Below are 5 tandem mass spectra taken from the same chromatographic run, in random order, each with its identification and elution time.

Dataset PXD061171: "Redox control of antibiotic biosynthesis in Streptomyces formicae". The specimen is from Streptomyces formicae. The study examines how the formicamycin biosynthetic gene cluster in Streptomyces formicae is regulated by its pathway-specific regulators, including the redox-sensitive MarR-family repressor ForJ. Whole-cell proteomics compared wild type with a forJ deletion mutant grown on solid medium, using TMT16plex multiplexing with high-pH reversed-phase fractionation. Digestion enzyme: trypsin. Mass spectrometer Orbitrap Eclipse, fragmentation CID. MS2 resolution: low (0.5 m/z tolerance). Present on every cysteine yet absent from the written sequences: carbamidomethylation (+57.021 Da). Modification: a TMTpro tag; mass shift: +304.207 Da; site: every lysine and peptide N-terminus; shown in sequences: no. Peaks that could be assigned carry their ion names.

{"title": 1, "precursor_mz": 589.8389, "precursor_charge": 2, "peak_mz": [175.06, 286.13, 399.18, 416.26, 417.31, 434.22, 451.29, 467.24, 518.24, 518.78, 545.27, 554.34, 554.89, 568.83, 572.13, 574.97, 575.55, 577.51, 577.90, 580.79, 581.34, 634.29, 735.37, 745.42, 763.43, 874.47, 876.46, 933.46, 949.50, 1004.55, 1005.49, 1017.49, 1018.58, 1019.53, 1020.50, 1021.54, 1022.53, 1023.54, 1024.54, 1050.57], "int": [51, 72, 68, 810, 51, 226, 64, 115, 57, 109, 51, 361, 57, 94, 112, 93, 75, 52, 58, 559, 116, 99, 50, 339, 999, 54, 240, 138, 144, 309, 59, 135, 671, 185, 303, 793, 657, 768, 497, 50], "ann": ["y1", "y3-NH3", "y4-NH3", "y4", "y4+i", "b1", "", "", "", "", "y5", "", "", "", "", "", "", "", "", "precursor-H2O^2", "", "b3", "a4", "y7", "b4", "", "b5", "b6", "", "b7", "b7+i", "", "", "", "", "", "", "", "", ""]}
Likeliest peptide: ESLELGAR
How sure: 0.99
RT: 52.9 min

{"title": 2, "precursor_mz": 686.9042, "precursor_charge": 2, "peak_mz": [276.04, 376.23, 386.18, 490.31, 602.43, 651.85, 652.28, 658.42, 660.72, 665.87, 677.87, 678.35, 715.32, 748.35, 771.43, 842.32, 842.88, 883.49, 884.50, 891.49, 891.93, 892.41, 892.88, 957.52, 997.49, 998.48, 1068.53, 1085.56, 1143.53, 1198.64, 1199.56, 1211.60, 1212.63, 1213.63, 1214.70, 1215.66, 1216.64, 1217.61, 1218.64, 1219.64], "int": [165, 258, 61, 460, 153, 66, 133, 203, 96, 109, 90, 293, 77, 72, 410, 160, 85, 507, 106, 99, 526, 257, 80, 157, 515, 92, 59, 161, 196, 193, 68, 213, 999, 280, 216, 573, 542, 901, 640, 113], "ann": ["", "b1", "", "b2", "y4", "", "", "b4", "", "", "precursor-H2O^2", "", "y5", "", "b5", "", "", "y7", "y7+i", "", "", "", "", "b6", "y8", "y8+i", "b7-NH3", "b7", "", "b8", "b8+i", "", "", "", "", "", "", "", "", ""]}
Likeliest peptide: ANPALWQLR
How sure: 0.99
RT: 74.4 min

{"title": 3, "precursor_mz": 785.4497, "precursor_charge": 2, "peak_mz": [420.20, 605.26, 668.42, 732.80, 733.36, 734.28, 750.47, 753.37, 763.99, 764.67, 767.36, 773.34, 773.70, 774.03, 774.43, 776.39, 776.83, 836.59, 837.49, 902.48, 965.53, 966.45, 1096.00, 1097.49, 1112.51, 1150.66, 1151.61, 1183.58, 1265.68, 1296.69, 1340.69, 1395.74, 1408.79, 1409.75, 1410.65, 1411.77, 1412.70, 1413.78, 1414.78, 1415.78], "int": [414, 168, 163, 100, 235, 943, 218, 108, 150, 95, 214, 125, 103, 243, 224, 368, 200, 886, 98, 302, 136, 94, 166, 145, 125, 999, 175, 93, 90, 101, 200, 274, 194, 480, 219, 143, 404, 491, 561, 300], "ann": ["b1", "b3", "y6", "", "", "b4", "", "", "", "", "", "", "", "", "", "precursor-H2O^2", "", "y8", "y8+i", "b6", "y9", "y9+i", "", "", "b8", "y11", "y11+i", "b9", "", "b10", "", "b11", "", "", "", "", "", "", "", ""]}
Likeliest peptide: DGQEPAPIALVR
How sure: 0.99
RT: 67.9 min

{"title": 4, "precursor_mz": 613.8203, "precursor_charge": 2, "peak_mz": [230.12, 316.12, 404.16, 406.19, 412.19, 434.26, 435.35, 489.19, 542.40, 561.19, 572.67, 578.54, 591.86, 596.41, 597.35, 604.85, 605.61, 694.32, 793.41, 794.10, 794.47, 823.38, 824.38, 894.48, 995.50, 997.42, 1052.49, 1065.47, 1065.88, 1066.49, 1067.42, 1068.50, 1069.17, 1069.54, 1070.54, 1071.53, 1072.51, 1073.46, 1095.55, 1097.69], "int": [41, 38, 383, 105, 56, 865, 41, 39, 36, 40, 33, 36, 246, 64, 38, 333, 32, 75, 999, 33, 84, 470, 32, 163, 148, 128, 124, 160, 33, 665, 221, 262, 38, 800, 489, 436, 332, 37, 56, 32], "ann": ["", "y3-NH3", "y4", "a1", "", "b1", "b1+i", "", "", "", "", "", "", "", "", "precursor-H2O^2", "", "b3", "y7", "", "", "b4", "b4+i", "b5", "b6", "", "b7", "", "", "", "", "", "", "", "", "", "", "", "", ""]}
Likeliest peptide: EPYEATGR
How sure: 0.99
RT: 39.1 min

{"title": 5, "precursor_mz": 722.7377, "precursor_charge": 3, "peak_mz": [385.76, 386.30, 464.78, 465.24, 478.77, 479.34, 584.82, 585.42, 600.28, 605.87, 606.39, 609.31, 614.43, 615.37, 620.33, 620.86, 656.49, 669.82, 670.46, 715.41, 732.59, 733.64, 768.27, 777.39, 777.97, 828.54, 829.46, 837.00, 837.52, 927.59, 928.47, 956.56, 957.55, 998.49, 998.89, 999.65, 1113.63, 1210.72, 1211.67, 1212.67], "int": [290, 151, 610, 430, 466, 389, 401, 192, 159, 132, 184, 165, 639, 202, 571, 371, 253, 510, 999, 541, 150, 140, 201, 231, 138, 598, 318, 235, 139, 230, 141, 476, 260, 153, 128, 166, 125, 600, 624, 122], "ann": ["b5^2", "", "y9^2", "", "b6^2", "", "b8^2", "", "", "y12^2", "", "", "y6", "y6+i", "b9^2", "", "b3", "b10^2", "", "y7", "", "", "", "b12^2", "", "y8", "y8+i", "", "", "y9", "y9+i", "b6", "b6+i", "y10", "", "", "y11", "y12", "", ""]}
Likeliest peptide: TLHGGWPDAVLTPGVSVR
How sure: 0.99
RT: 77.9 min